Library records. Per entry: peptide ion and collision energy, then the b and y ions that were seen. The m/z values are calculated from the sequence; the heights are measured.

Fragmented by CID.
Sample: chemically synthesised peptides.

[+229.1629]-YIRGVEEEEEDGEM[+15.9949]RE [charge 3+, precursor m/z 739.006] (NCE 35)
(882.910,0.54) = b13++;(818.509,0.08) = b5;(789.878,1.00) = b11++;(719.440,0.08) = b4
(667.843,0.19) = b9++;(637.261,0.19) = y5;(603.322,0.08) = b8++;(538.801,0.12) = b7++
(474.279,0.12) = b6++;(451.197,0.04) = y3

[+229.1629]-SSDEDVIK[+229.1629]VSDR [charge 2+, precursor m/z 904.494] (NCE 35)
(1633.869,0.58) = b11;(1518.842,0.02) = b10;(1491.785,0.04) = y11;(1431.810,0.08) = b9
(1404.753,0.05) = y10;(1332.741,0.08) = b8;(1289.726,0.39) = y9;(1160.684,0.14) = y8
(1045.657,0.65) = y7;(975.483,0.09) = b7;(946.588,0.09) = y6;(862.399,0.13) = b6
(833.504,0.13) = y5;(817.438,1.00) = b11++;(763.331,0.88) = b5;(759.924,0.03) = b10++
(746.396,0.04) = y11++;(716.408,0.06) = b9++;(666.874,0.08) = b8++;(648.304,0.12) = b4
(645.367,0.37) = y9++;(580.845,0.05) = y8++;(523.332,0.11) = y7++;(519.261,0.56) = b3
(476.246,0.05) = y4;(473.798,0.01) = y6++;(404.234,0.04) = b2;(377.178,0.05) = y3
(317.202,0.04) = b1

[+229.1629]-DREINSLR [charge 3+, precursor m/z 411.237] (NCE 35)
(944.500,0.02) = b6;(731.405,0.12) = y6;(602.362,0.19) = y5;(529.296,1.00) = b7++
(501.298,0.04) = b2;(489.278,0.60) = y4;(472.754,1.00) = b6++;(444.257,0.71) = y7++
(429.238,0.25) = b5++;(375.235,0.33) = y3;(372.216,0.08) = b4++;(366.206,0.01) = y6++
(345.197,0.35) = b1;(315.674,0.27) = b3++;(301.685,0.26) = y5++;(288.203,0.07) = y2
(251.153,0.34) = b2++;(245.143,0.02) = y4++;(175.119,0.41) = y1

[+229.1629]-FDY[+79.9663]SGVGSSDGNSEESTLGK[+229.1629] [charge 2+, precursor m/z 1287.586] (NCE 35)
(1927.743,0.01) = b16;(1840.711,0.09) = b15;(1839.877,0.04) = y17;(1752.845,0.06) = y16
(1711.669,0.03) = b14;(1695.823,0.03) = y15;(1596.755,0.19) = y14;(1539.734,0.06) = y13
(1495.594,0.06) = b12;(1452.702,0.08) = y12;(1381.551,0.02) = b11;(1365.670,0.07) = y11
(1324.530,0.72) = b10;(1250.643,1.00) = y10;(1209.503,0.07) = b9;(1193.621,0.04) = y9
(1122.471,0.03) = b8;(1079.578,0.10) = y8;(1035.439,0.09) = b7;(992.546,0.05) = y7
(978.417,0.22) = b6;(879.349,0.08) = b5;(863.504,0.10) = y6;(822.327,0.05) = b4
(735.295,0.08) = b3;(734.461,0.15) = y5;(647.429,0.06) = y4;(546.381,0.05) = y3
(492.266,0.20) = b2;(433.297,0.10) = y2;(377.239,0.02) = b1;(376.276,0.02) = y1

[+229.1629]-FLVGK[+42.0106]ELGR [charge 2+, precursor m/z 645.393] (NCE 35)
(1115.666,0.24) = b8;(1058.645,0.26) = b7;(945.561,1.00) = b6;(913.547,0.93) = y8
(816.518,0.40) = b5;(800.462,0.72) = y7;(701.394,0.76) = y6;(589.391,0.70) = b3
(558.337,0.05) = b8++;(529.826,0.06) = b7++;(490.323,0.62) = b2;(474.267,0.10) = y4
(473.284,0.06) = b6++;(457.277,0.05) = y8++;(408.763,0.05) = b5++;(377.239,0.58) = b1
(345.224,0.47) = y3;(232.140,0.03) = y2

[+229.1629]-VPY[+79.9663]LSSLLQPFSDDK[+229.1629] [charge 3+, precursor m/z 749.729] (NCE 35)
(1310.696,0.28) = b9;(1182.637,0.14) = b8;(1178.625,0.02) = y8;(1069.553,0.20) = b7
(1065.541,0.10) = y7;(959.974,0.05) = y14++;(956.469,0.09) = b6;(937.483,1.00) = y6
(911.447,0.02) = y13++;(869.437,0.07) = b5;(840.430,0.07) = y5;(789.932,0.03) = y12++
(782.405,0.10) = b4;(733.390,0.34) = y11++;(693.362,0.36) = y4;(689.874,0.09) = y10++
(669.321,0.06) = b3;(646.358,0.05) = y9++;(606.330,0.21) = y3;(589.816,0.10) = y8++
(533.274,0.25) = y7++;(491.303,0.10) = y2;(469.245,0.92) = y6++;(426.291,0.02) = b2
(420.719,0.02) = y5++;(376.276,0.46) = y1;(329.239,0.06) = b1;(246.155,0.01) = y2++

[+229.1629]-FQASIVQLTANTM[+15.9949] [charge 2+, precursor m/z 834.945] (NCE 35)
(1503.837,0.02) = b12;(1402.789,0.35) = b11;(1292.651,0.02) = y12;(1288.746,0.65) = b10
(1217.709,0.76) = b9;(1164.593,0.02) = y11;(1116.661,1.00) = b8;(1093.556,0.04) = y10
(1006.524,0.04) = y9;(1003.577,0.47) = b7;(893.440,0.22) = y8;(875.519,0.80) = b6
(794.371,0.86) = y7;(776.450,0.57) = b5;(666.313,0.24) = y6;(663.366,0.06) = b4
(576.334,0.08) = b3;(553.229,0.41) = y5;(505.297,0.04) = b2;(452.181,0.18) = y4
(381.144,0.18) = y3;(377.239,0.04) = b1;(267.101,0.12) = y2

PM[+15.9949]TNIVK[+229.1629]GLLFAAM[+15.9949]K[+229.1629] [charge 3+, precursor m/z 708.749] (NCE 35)
(1312.786,0.06) = b10;(1199.702,0.03) = b9;(1095.643,0.11) = y8;(1086.618,0.06) = b8
(1038.622,0.03) = y7;(1029.596,0.09) = b7;(1014.094,0.03) = y14++;(940.576,0.23) = y13++
(925.538,0.40) = y6;(890.052,0.11) = y12++;(874.986,0.23) = b14++;(833.031,0.14) = y11++
(812.454,0.83) = y5;(801.468,0.63) = b13++;(776.488,0.43) = y10++;(765.949,0.91) = b12++
(730.431,0.51) = b11++;(726.954,0.31) = y9++;(665.385,1.00) = y4;(656.897,0.60) = b10++
(600.355,0.54) = b9++;(594.348,0.80) = y3;(573.270,0.26) = b5;(548.325,0.06) = y8++
(543.813,0.17) = b8++;(523.311,0.57) = y2;(519.815,0.03) = y7++;(515.302,0.31) = b7++
(463.273,0.06) = y6++;(460.186,0.14) = b4;(406.731,0.09) = y5++;(376.276,0.63) = y1
(346.143,0.06) = b3;(245.095,0.09) = b2

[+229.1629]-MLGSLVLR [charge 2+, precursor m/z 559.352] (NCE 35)
(943.585,0.22) = b7;(830.501,0.47) = b6;(757.493,0.28) = y7;(731.432,0.30) = b5
(644.409,0.17) = y6;(618.348,0.09) = b4;(587.388,0.02) = y5;(531.316,1.00) = b3
(500.355,0.02) = y4;(474.295,0.10) = b2;(387.271,0.01) = y3;(361.211,0.17) = b1
(288.203,0.02) = y2;(175.119,0.10) = y1